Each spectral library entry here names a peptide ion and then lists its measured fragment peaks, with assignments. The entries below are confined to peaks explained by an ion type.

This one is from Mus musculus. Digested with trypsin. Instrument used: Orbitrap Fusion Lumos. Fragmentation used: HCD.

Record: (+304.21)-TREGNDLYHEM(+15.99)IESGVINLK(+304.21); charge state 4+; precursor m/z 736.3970
mass=110.0715 | RelativeIntensity=17 | annotation=imm H
mass=200.1396 | RelativeIntensity=9 | annotation=int. IN-CO
mass=228.1347 | RelativeIntensity=10 | annotation=int. IN
mass=305.2151 | RelativeIntensity=10 | annotation=whole tag
mass=451.3209 | RelativeIntensity=100 | annotation=y1
mass=464.2400 | RelativeIntensity=15 | annotation=b9+++
mass=489.2535 | RelativeIntensity=23 | annotation=b6++
mass=507.2548 | RelativeIntensity=52 | annotation=b10+++
mass=545.7955 | RelativeIntensity=12 | annotation=b7++
mass=556.2665 | RelativeIntensity=98 | annotation=b11+++
mass=564.4052 | RelativeIntensity=38 | annotation=y2
mass=593.9617 | RelativeIntensity=24 | annotation=b12+++
mass=627.3276 | RelativeIntensity=38 | annotation=b8++
mass=636.9756 | RelativeIntensity=35 | annotation=b13+++
mass=661.4243 | RelativeIntensity=11 | annotation=y3-NH3
mass=665.9869 | RelativeIntensity=9 | annotation=b14+++
mass=678.4487 | RelativeIntensity=66 | annotation=y3
mass=684.9939 | RelativeIntensity=21 | annotation=b15+++
mass=695.8573 | RelativeIntensity=30 | annotation=b9++
mass=760.3787 | RelativeIntensity=38 | annotation=b10++
mass=791.5333 | RelativeIntensity=29 | annotation=y4
mass=833.8964 | RelativeIntensity=30 | annotation=b11++
mass=890.4395 | RelativeIntensity=8 | annotation=b12++
mass=954.9602 | RelativeIntensity=9 | annotation=b13++
mass=977.4999 | RelativeIntensity=11 | annotation=b6
mass=1017.9758 | RelativeIntensity=8 | annotation=b15-H2O++
mass=1026.9817 | RelativeIntensity=15 | annotation=b15++
mass=1034.6558 | RelativeIntensity=5 | annotation=y7
mass=1076.5195 | RelativeIntensity=8 | annotation=b16++
mass=1253.6461 | RelativeIntensity=9 | annotation=b8
Confidence: confident, 99%

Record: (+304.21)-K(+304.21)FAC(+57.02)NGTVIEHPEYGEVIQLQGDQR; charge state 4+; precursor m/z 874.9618
mass=110.0714 | RelativeIntensity=82 | annotation=imm H
mass=136.0759 | RelativeIntensity=21 | annotation=imm Y
mass=175.1191 | RelativeIntensity=24 | annotation=y1
mass=199.1080 | RelativeIntensity=17 | annotation=int. PE-CO
mass=227.1028 | RelativeIntensity=32 | annotation=int. PE
mass=235.1192 | RelativeIntensity=15 | annotation=int. HP
mass=303.1777 | RelativeIntensity=100 | annotation=y2
mass=305.2146 | RelativeIntensity=11 | annotation=whole tag
mass=390.1671 | RelativeIntensity=16 | annotation=int. PEY
mass=475.2276 | RelativeIntensity=14 | annotation=y4
mass=478.3161 | RelativeIntensity=17 | annotation=b3++
mass=558.3320 | RelativeIntensity=10 | annotation=b4++
mass=576.2318 | RelativeIntensity=14 | annotation=int. PEYGE
mass=603.2859 | RelativeIntensity=9 | annotation=y5
mass=622.6791 | RelativeIntensity=15 | annotation=b11+++
mass=643.8649 | RelativeIntensity=16 | annotation=b6++
mass=675.3019 | RelativeIntensity=11 | annotation=int. PEYGEV
mass=685.3825 | RelativeIntensity=18 | annotation=b7-H2O++
mass=694.3851 | RelativeIntensity=41 | annotation=b7++
mass=694.8890 | RelativeIntensity=46 | annotation=b7++ 13C
mass=698.0468 | RelativeIntensity=10 | annotation=b13+++
mass=716.3715 | RelativeIntensity=23 | annotation=y6
mass=734.9191 | RelativeIntensity=10 | annotation=b8-H2O++
mass=735.4171 | RelativeIntensity=17 | annotation=b8-H2O++ 13C
mass=743.9211 | RelativeIntensity=65 | annotation=b8++
mass=800.4609 | RelativeIntensity=33 | annotation=b9++
mass=800.9657 | RelativeIntensity=42 | annotation=b9++ 13C
mass=814.4200 | RelativeIntensity=18 | annotation=b16+++
mass=844.4265 | RelativeIntensity=39 | annotation=y7
mass=864.9849 | RelativeIntensity=55 | annotation=b10++
mass=957.5109 | RelativeIntensity=33 | annotation=y8
mass=1056.5820 | RelativeIntensity=20 | annotation=y9
mass=1242.6478 | RelativeIntensity=32 | annotation=y11
mass=1405.7122 | RelativeIntensity=22 | annotation=y12
mass=1406.7209 | RelativeIntensity=24 | annotation=y12 13C
mass=1631.8048 | RelativeIntensity=37 | annotation=y14
mass=1632.8004 | RelativeIntensity=42 | annotation=y14 13C
Confidence: confident, 99%

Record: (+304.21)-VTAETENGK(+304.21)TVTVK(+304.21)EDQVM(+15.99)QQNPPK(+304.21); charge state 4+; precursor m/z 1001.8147
mass=243.1114 | RelativeIntensity=3 | annotation=int. QN
mass=274.6894 | RelativeIntensity=3 | annotation=y2++
mass=305.2143 | RelativeIntensity=15 | annotation=whole tag
mass=323.2168 | RelativeIntensity=8 | annotation=y3++
mass=376.2884 | RelativeIntensity=7 | annotation=a1
mass=404.2830 | RelativeIntensity=25 | annotation=b1
mass=451.3213 | RelativeIntensity=31 | annotation=y1
mass=505.3326 | RelativeIntensity=6 | annotation=b2
mass=548.3732 | RelativeIntensity=40 | annotation=y2
mass=576.3698 | RelativeIntensity=5 | annotation=b3
mass=645.4263 | RelativeIntensity=100 | annotation=y3
mass=705.4134 | RelativeIntensity=8 | annotation=b4
mass=759.4684 | RelativeIntensity=12 | annotation=y4
mass=769.9354 | RelativeIntensity=5 | annotation=b9++
mass=806.4565 | RelativeIntensity=5 | annotation=b5
mass=920.5229 | RelativeIntensity=7 | annotation=b12++
mass=935.5022 | RelativeIntensity=7 | annotation=b6
mass=997.2230 | RelativeIntensity=9 | annotation=b19+++
mass=1120.6104 | RelativeIntensity=11 | annotation=b22+++
Confidence: confident, 99%